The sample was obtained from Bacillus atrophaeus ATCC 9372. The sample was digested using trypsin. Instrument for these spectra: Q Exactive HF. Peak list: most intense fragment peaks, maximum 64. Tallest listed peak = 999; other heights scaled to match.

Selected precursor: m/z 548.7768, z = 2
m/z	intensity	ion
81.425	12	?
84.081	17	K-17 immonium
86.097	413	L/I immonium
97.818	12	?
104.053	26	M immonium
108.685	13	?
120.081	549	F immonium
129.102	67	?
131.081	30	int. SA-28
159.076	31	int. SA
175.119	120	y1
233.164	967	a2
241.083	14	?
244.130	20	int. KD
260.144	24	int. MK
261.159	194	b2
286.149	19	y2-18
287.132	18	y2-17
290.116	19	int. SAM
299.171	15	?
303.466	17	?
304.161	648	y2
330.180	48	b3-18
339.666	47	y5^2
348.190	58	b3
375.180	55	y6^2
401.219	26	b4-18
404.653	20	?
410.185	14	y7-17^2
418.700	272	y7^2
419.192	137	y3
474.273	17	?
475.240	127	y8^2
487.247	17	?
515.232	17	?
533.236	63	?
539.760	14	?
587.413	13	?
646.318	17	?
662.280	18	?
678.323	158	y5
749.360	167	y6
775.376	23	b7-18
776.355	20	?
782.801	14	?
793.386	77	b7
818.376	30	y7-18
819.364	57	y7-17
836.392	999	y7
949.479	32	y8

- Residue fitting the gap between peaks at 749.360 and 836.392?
  Observed 87.032, residue mass 87.032, matched to serine (S).

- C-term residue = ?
  Residue: arginine (R).

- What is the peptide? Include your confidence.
  FISAMKDER
Assignment confidence: confident, 99%

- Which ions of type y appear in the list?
  y1, y2, y3, y5, y6, y7 and y8.

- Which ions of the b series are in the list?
  b2, b3 and b7.

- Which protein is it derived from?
  6-phosphogluconate dehydrogenase, decarboxylating (BATR1942_10240, A0ABN3ZBJ5), residues 288 to 296.